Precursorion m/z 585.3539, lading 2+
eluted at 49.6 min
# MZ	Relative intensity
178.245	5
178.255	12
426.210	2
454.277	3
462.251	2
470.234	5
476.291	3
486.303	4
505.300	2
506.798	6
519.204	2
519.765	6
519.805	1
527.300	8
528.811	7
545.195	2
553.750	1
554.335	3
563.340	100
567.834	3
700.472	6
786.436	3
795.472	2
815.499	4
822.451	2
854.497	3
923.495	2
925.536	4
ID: TPRDLVLRSL (high)
Formula: C51H92N16O15; Precursor mass error: +0.4 ppm; Bonds covered: 6 of 9; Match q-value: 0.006; Organism: Homo sapiens
What each peak is: b4 470.234, b8^2+ 476.291, y8^2+ 486.303, b9^2+ 519.805, y6 700.472, b7 795.472, y7 815.499

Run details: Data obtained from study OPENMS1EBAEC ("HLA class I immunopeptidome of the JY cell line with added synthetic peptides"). The sample material stems from Homo sapiens. Experimental condition: strain: JY cell line. Which protease was used? None; the peptides were measured undigested. The peptide ions were fragmented by CID.